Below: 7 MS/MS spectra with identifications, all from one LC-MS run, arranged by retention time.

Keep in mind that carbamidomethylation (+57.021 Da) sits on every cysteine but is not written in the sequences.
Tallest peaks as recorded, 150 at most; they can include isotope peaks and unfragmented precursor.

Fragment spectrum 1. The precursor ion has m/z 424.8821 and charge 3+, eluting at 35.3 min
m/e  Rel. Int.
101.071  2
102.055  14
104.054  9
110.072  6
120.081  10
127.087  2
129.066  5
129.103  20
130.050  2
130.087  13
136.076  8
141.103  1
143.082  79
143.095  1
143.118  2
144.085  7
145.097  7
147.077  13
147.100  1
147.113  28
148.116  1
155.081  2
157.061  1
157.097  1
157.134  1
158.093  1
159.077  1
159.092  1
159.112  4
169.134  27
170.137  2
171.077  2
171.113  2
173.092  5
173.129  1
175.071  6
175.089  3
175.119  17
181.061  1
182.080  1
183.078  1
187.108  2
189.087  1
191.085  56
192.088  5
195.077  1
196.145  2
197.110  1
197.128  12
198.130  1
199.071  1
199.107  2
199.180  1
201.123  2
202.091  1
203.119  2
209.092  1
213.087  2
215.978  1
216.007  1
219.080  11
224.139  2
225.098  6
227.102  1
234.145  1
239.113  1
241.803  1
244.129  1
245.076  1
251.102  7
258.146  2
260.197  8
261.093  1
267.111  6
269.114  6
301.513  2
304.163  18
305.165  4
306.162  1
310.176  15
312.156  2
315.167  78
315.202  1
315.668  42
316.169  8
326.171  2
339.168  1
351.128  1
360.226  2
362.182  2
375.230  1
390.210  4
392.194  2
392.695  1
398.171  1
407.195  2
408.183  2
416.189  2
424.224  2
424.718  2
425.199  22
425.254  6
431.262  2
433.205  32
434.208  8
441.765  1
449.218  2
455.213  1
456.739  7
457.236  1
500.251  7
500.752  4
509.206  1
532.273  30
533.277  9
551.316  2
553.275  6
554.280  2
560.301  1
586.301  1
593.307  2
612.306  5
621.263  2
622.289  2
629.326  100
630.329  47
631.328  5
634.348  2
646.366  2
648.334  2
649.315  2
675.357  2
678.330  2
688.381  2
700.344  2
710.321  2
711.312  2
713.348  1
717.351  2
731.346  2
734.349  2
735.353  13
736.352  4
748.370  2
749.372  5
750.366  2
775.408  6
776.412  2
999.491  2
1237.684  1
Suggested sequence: SSVSHSHFSGLK
Confidence in the match: fairly high, 90%
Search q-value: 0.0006
Protein's organism: Gallus gallus
Measured neutral mass: 1271.624 Da
Residues whose order the peaks leave open: F8-S9
Annotation: Imm-H 110.072, Imm-F 120.081, y1-H2O 129.103, y1-NH3 130.087, a2 147.077, y1 147.113, y1 isotope 148.116, b2-H2O 157.061, y3²⁺ 159.112, b2 175.071, y2 260.197, y8²⁺ 456.739, y9²⁺ 500.251, y9²⁺ isotope 500.752, y5 551.316, y11²⁺ 593.307, y6 688.381, y7 775.408, y7 isotope 776.412, y9 999.491

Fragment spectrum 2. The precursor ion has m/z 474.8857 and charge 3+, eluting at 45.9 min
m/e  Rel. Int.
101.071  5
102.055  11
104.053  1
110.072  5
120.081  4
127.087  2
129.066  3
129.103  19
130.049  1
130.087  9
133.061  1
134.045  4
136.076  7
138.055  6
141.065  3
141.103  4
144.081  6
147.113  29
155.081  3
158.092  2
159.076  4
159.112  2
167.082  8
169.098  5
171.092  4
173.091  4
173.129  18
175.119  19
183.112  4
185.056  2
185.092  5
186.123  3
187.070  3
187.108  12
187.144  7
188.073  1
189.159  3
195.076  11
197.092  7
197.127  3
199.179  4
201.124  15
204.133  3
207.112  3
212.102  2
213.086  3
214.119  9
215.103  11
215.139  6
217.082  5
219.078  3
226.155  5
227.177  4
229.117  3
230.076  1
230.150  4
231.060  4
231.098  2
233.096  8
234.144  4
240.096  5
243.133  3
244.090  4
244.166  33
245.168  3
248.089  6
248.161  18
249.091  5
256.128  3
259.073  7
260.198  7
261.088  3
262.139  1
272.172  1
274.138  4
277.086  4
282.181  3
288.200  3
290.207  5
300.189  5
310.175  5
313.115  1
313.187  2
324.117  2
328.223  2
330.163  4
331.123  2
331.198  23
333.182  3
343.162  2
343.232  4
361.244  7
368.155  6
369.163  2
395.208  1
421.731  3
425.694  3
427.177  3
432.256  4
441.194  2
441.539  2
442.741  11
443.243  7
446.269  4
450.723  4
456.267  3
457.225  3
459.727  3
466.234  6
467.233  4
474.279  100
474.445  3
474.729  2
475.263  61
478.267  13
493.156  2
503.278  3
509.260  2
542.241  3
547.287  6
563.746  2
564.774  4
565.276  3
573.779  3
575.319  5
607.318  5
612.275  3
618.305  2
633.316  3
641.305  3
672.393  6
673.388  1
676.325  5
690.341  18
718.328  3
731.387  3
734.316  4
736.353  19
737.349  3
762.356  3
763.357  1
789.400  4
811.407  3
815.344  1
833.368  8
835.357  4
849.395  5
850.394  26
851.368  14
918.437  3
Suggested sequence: EM(+15.99)EVELEDERK
Confidence in the match: fairly high, 90%
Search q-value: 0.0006
Protein's organism: Gallus gallus
Measured neutral mass: 1421.635 Da
Residues whose order the peaks leave open: E1-M2, E9-R10
Annotation: a1 102.055, Imm-M 104.053, y1-H2O 129.103, y1-NH3 130.087, y1 147.113, b2-CH4SO 213.086, b2-H2O 259.073, b2 277.086, y6²⁺ 395.208, y3 432.256, b4-CH4SO 441.194, y7-H2O²⁺ 450.723, y7²⁺ 459.727, y8²⁺ 509.260, y4 547.287, y9-H2O²⁺ 564.774, y9-H2O²⁺ isotope 565.276, y9²⁺ 573.779, y5 676.325, y6 789.400, y7 918.437

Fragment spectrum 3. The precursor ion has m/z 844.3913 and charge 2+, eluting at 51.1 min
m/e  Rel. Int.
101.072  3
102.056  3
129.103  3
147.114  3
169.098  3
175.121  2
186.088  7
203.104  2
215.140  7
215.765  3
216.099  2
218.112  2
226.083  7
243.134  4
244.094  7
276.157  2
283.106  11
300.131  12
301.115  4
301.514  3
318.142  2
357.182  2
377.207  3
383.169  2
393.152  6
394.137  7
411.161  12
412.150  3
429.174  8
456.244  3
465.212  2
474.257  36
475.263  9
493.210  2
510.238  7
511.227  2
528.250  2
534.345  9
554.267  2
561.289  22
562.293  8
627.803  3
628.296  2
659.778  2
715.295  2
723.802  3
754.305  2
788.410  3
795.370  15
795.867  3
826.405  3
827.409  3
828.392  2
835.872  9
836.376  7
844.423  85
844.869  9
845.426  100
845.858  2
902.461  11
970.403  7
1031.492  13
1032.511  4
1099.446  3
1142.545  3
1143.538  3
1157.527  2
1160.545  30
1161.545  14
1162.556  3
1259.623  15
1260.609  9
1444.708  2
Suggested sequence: ENGQVEENNLSPTEK
Confidence in the match: high, 99%
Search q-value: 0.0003
Protein's organism: Gallus gallus
Measured neutral mass: 1686.768 Da
Residues whose order the peaks leave open: E1-N2, N9-L10
Annotation: Imm-Q 101.072, a1 102.056, y1-H2O 129.103, y1 147.114, GQ internal 186.088, a2 216.099, b2-H2O 226.083, b2 244.094, y2 276.157, b3-H2O 283.106, NGQ internal 300.131, b3 301.115, y3 377.207, b4-H2O 411.161, b4-NH3 412.150, b4 429.174, y4-H2O 456.244, y4 474.257, y4 isotope 475.263, b5-H2O 510.238, b5 528.250, y5 561.289, y5 isotope 562.293, y7 788.410, precursor-NH3²⁺ 835.872, precursor-NH3²⁺ isotope 836.376, y8 902.461, y9 1031.492, y10-H2O 1142.545, y10-NH3 1143.538, y10 1160.545, y10 isotope 1161.545, y10 2nd isotope 1162.556, y11 1259.623, y13 1444.708

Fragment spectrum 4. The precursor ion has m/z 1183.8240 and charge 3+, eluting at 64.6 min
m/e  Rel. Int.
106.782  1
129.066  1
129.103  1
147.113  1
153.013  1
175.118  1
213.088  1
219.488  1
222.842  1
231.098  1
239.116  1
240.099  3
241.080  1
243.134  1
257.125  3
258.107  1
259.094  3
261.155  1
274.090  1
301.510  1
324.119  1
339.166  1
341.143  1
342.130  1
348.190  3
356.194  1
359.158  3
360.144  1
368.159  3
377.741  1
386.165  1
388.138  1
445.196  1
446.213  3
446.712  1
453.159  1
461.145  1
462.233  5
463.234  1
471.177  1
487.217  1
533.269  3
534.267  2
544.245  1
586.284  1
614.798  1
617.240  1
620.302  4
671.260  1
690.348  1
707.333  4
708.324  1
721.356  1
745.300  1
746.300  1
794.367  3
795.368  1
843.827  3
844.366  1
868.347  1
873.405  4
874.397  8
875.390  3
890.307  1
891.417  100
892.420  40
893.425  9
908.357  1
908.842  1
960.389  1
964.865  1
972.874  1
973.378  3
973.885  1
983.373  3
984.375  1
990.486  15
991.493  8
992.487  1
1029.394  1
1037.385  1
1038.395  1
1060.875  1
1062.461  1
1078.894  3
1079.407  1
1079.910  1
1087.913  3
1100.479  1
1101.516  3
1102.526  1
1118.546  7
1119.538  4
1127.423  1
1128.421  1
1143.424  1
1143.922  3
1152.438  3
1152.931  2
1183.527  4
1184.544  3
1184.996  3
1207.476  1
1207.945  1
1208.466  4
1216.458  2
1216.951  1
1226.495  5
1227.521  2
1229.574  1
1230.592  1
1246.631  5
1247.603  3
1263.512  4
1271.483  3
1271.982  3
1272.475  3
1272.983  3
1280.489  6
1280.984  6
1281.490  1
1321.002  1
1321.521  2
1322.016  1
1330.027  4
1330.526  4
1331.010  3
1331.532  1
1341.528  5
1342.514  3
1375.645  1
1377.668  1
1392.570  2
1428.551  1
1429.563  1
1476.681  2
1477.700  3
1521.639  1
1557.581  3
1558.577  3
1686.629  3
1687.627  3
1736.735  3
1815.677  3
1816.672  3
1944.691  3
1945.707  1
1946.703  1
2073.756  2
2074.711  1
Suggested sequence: SDLENGDHDGSVDSEEEEETEQQVPSSSANSNK
Confidence in the match: high, 99%
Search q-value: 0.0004
Protein's organism: Gallus gallus
Measured neutral mass: 3548.450 Da
Residues whose order the peaks leave open: S1-E4, N5-H8, G10-S11
Annotation: y1-H2O 129.103, y1 147.113, ET-H2O internal 213.088, ET internal 231.098, EQ-H2O internal 240.099, EE-H2O internal 241.080, LE internal 243.134, QQ internal 257.125, EQ internal 258.107, EE internal 259.094, y2 261.155, y3 348.190, QQV internal 356.194, TEQ internal 359.158, EQQ-H2O internal 368.159, EQQ internal 386.165, EEE internal 388.138, b4 445.196, y9²⁺ 446.213, y9²⁺ isotope 446.712, y4 462.233, y4 isotope 463.234, TEQQ internal 487.217, y5 533.269, y12-H2O²⁺ 614.798, y6 620.302, b13²⁺ 671.260, y7 707.333, y8 794.367, y8 isotope 795.368, b16²⁺ 843.827, b8 868.347, y9-H2O 873.405, y9-NH3 874.397, y9 891.417, y9 isotope 892.420, y9 2nd isotope 893.425, b17²⁺ 908.357, b18²⁺ 972.874, b9 983.373, b9 isotope 984.375, y10 990.486, y10 isotope 991.493, b19²⁺ 1037.385, b20-H2O²⁺ 1078.894, b20²⁺ 1087.913, y11-NH3 1101.516, y11-NH3 isotope 1102.526, y11 1118.546, b11 1127.423, b21-H2O²⁺ 1143.424, b21-NH3²⁺ 1143.922, b21²⁺ 1152.438, b21²⁺ isotope 1152.931, b22-H2O²⁺ 1207.476, b22-NH3²⁺ 1207.945, b12-H2O 1208.466, b22²⁺ 1216.458, b22²⁺ isotope 1216.951, b12 1226.495, y12-NH3 1229.574, b23-H2O²⁺ 1271.483, b23-H2O²⁺ isotope 1271.982, b23-H2O²⁺ 2nd isotope 1272.475, b23-H2O²⁺ 3rd isotope 1272.983, b23²⁺ 1280.489, b23²⁺ isotope 1280.984, b23²⁺ 2nd isotope 1281.490, b24-H2O²⁺ 1321.002, b24-NH3²⁺ 1321.521, b24-NH3²⁺ isotope 1322.016, b24²⁺ 1330.027, b24²⁺ isotope 1330.526, b13 1341.528, y13 1375.645, b14 1428.551, b14 isotope 1429.563, y14 1476.681, b15 1557.581, b15 isotope 1558.577, b16 1686.629, b16 isotope 1687.627, b17 1815.677, b17 isotope 1816.672, b19 2073.756

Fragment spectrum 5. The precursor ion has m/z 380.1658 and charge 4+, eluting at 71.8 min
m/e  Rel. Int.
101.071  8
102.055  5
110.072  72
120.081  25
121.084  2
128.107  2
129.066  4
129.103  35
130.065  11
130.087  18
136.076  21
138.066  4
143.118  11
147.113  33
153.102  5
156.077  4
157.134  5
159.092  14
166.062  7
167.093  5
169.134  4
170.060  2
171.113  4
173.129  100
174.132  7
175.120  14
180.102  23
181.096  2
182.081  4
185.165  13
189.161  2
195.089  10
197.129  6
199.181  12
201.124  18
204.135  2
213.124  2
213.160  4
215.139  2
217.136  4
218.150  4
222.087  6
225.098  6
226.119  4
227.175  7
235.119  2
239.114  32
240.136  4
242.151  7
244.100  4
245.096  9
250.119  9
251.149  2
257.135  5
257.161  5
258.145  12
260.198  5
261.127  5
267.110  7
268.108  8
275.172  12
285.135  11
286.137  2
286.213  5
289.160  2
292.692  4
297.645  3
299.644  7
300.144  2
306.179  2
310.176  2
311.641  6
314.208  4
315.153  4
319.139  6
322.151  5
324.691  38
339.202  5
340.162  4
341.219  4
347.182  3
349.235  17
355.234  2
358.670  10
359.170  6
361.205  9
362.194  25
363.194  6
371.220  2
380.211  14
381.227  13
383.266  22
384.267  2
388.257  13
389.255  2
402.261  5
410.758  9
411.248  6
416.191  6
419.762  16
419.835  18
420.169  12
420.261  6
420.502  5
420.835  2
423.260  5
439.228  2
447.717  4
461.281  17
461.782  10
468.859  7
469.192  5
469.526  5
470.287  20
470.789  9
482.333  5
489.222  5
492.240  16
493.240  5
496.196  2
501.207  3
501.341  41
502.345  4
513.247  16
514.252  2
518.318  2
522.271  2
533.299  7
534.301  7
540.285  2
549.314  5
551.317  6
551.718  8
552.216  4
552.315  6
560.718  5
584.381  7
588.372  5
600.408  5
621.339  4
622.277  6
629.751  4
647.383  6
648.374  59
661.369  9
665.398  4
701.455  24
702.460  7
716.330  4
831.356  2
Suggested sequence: LFHECDSHMWR
Confidence in the match: high, 99%
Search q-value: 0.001
Measured neutral mass: 1516.634 Da
Residues whose order the peaks leave open: M9-W10
Annotation: Imm-E 102.055, Imm-H 110.072, Imm-F 120.081, Imm-F isotope 121.084, Imm-W 159.092, y1 175.120, y4²⁺ 315.153, y5²⁺ 358.670, y5²⁺ isotope 359.170, y9³⁺ 419.835, y9³⁺ isotope 420.169, y9³⁺ 2nd isotope 420.502, y9³⁺ 3rd isotope 420.835, y10³⁺ 468.859, y10³⁺ isotope 469.192, y10³⁺ 2nd isotope 469.526, y3 492.240, y3 isotope 493.240, y7²⁺ 496.196, y8-H2O²⁺ 551.718, y8-H2O²⁺ isotope 552.216, y8²⁺ 560.718, y5 716.330, y6 831.356

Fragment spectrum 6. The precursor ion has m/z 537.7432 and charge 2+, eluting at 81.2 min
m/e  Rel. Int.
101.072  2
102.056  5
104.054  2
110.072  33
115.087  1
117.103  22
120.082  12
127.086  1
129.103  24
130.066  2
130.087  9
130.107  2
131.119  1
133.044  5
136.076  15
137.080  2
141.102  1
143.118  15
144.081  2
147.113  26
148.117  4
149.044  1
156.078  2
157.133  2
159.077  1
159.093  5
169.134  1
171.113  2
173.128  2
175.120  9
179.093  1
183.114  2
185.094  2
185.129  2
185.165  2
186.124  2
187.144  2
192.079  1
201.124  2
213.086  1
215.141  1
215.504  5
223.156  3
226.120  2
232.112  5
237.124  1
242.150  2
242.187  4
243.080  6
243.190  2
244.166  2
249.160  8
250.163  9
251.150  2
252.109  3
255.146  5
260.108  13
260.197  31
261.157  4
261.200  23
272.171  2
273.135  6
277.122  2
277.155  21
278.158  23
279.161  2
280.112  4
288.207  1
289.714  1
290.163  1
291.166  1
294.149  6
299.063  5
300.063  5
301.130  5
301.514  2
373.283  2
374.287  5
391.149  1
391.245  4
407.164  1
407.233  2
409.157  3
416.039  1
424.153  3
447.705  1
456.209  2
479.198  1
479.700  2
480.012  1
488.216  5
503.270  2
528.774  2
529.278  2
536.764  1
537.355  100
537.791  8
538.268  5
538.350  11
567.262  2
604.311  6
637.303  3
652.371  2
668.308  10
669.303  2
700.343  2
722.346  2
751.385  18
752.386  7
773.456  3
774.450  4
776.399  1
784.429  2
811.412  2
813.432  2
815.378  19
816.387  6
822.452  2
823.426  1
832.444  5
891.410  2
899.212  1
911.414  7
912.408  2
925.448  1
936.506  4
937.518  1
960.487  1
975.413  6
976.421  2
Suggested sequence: VCFTCLM(+15.99)K
Confidence in the match: high, 99%
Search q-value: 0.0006
Protein's organism: Gallus gallus
Measured neutral mass: 1073.472 Da
Residues whose order the peaks leave open: none
Annotation: Imm-M 104.054, Imm-F 120.082, y1-H2O 129.103, y1-NH3 130.087, y1-H2O isotope 130.107, Imm-C(cam) 133.044, y1 147.113, y1 isotope 148.117, a2 232.112, b2 260.108, y2-NH3 277.122, y2 294.149, y3 407.233, CFT internal 409.157, y7-CH4SO²⁺ 456.209, y7-H2O²⁺ 479.198, y7-NH3²⁺ 479.700, y7²⁺ 488.216, y4 567.262, y5-CH4SO 604.311, y5 668.308, y6-CH4SO 751.385, y6-CH4SO isotope 752.386, y6 815.378, y6 isotope 816.387, y7-CH4SO 911.414, y7 975.413, y7 isotope 976.421

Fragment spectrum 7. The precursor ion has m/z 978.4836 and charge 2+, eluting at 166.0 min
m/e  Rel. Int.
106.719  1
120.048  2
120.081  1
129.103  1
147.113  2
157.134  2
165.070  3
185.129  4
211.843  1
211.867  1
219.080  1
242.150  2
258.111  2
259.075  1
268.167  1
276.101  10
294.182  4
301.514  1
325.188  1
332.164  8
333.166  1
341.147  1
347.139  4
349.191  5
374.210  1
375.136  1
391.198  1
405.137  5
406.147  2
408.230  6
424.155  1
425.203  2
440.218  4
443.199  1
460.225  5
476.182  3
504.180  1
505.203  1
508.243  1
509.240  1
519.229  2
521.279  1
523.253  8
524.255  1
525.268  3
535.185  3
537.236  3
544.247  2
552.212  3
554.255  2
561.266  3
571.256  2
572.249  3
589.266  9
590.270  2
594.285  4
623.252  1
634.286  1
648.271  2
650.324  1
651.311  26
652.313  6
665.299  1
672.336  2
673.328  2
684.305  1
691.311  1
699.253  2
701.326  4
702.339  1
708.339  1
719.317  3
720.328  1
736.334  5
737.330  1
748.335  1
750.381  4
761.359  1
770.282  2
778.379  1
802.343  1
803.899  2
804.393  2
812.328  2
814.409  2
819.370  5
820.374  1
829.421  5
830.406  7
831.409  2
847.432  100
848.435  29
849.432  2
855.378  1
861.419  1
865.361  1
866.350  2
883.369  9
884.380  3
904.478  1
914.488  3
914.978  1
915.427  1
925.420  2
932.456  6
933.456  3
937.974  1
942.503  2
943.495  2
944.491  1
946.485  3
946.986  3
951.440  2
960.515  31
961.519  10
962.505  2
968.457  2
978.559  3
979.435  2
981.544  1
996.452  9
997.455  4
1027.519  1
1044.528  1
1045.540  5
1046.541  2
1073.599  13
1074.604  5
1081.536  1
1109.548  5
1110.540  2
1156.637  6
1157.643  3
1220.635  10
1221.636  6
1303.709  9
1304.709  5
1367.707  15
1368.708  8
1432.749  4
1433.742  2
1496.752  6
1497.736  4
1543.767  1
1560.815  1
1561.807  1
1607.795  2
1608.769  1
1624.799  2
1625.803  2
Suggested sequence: LAM(+15.99)QEFM(+15.99)ILPVGADNFK
Confidence in the match: high, 99%
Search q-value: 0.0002
Measured neutral mass: 1954.953 Da
Residues whose order the peaks leave open: L1-A2
Annotation: Imm-F 120.081, y1-H2O 129.103, y1 147.113, a2 157.134, b2 185.129, AM(+15.99) internal 219.080, QE internal 258.111, b3-CH4SO 268.167, M(+15.99)Q internal 276.101, y2 294.182, PVGA internal 325.188, b3 332.164, b3 isotope 333.166, AM(+15.99)Q internal 347.139, M(+15.99)IL internal 374.210, y3-NH3 391.198, EFM(+15.99)-H2O internal 406.147, y3 408.230, EFM(+15.99) internal 424.155, PVGAD internal 440.218, b4-NH3 443.199, b4 460.225, AM(+15.99)QE internal 476.182, FM(+15.99)IL internal 521.279, y4 523.253, y4 isotope 524.255, b5-CH4SO 525.268, EFM(+15.99)I internal 537.236, M(+15.99)QEF internal 552.212, PVGADN internal 554.255, b5-H2O 571.256, b5 589.266, b5 isotope 590.270, y5 594.285, y6-NH3 634.286, y6 651.311, y6 isotope 652.313, b6-CH4SO 672.336, a6 708.339, b6 736.334, y7 750.381, y14-H2O²⁺ 803.899, y14-NH3²⁺ 804.393, b7-CH4SO 819.370, b7-CH4SO isotope 820.374, y8-H2O 829.421, y8-NH3 830.406, y8-NH3 isotope 831.409, y8 847.432, y8 isotope 848.435, y8 2nd isotope 849.432, a7 855.378, b7-H2O 865.361, b7-NH3 866.350, b7 883.369, b7 isotope 884.380, b8-CH4SO 932.456, b8-CH4SO isotope 933.456, y9-H2O 942.503, y9-NH3 943.495, y9-NH3 isotope 944.491, precursor-CH4SO²⁺ 946.485, precursor-CH4SO²⁺ isotope 946.986, y9 960.515, y9 isotope 961.519, a8 968.457, b8 996.452, b8 isotope 997.455, b9-CH4SO 1045.540, b9-CH4SO isotope 1046.541, y10 1073.599, y10 isotope 1074.604, b9 1109.548, y11-CH4SO 1156.637, y11-CH4SO isotope 1157.643, y11 1220.635, y11 isotope 1221.636, y12-CH4SO 1303.709, y12-CH4SO isotope 1304.709, y12 1367.707, y12 isotope 1368.708, y13-CH4SO 1432.749, y13-CH4SO isotope 1433.742, y13 1496.752, y14-CH4SO 1560.815, y14-CH4SO isotope 1561.807, y14-NH3 1607.795, y14 1624.799, y14 isotope 1625.803

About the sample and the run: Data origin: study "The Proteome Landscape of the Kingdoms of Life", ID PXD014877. Recorded for this sample: organism: Gallus gallus; fraction: high-pH fraction 7. Proteolysis: trypsin. Precursors were fragmented using HCD; instrument: Q Exactive.